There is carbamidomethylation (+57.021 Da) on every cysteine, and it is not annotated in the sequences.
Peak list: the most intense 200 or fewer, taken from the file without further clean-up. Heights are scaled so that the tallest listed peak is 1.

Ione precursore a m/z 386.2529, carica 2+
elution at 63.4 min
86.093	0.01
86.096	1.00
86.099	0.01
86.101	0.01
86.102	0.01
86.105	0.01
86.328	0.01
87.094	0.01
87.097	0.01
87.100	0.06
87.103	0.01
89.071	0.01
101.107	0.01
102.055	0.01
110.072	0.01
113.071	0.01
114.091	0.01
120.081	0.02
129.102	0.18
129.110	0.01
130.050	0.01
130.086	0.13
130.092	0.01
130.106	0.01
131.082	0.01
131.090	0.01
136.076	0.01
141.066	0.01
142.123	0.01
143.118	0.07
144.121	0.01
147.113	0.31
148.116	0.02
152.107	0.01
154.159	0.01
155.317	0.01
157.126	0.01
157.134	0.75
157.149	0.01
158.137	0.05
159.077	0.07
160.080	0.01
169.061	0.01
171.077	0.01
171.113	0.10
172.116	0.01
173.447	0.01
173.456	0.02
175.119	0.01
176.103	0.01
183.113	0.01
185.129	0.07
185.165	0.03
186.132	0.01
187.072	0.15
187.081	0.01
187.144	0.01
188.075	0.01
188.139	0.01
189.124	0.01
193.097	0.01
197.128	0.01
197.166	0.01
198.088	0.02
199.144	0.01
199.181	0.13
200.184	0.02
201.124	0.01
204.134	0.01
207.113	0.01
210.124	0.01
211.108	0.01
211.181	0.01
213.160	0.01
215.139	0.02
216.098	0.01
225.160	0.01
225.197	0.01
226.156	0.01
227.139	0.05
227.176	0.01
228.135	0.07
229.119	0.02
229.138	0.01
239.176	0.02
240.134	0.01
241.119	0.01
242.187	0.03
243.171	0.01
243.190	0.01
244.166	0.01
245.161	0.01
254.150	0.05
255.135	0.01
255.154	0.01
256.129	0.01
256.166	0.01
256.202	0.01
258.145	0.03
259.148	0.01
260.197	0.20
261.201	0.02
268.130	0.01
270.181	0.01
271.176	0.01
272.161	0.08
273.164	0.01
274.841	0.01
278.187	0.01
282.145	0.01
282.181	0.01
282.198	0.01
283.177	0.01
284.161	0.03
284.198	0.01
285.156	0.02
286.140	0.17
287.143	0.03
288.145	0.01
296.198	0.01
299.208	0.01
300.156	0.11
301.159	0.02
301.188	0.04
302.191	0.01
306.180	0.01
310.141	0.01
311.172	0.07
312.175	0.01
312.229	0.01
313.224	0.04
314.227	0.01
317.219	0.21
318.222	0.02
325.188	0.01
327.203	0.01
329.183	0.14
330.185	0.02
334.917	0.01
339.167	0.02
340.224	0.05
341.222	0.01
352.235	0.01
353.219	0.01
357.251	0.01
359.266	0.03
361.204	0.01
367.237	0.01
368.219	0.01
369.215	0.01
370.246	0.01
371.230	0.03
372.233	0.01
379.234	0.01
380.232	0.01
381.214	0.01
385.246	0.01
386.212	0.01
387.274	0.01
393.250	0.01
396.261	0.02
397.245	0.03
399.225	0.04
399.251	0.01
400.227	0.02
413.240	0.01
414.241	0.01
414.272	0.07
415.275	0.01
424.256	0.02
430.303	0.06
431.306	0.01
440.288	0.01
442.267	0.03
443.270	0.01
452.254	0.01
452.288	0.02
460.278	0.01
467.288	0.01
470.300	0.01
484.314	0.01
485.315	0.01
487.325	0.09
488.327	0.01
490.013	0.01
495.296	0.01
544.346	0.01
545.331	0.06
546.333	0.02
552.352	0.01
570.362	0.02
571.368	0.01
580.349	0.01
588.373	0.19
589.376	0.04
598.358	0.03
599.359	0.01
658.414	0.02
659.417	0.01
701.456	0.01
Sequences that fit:
#1 LLGEVIK | highly likely, 95%
PTMs: none; Calculated monoisotopic mass: 770.4902 Da; Bond coverage: 6 of 6; Organism: Fusobacterium nucleatum; Order taken from the database: none
Fragment assignments:
147.11  y1
260.20  y2
359.27  y3
545.33  y5
658.41  y6
227.18  b2
284.20  b3
413.24  b4
129.10  y1-H2O
130.09  y1-NH3
242.19  y2-H2O
243.17  y2-NH3
470.30  y4-H2O
199.18  a2
256.20  a3
385.25  a4
268.13  GEV-H2O internal
282.15  LGE-H2O internal
286.14  GEV internal
300.16  LGE internal
399.23  LGEV internal
86.10  immonium L/I
101.11  immonium K
102.06  immonium E
148.12  y1 isotope
200.18  a2 isotope
243.19  y2-H2O isotope
261.20  y2 isotope
287.14  GEV internal isotope
288.15  GEV internal 2nd isotope
301.16  LGE internal isotope
400.23  LGEV internal isotope
546.33  y5 isotope
659.42  y6 isotope

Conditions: The sample comes from Fusobacterium nucleatum subsp. nucleatum ATCC 23726. Enzyme used for proteolysis: trypsin. The measurements used Orbitrap Fusion as the mass spectrometer and HCD for fragmentation.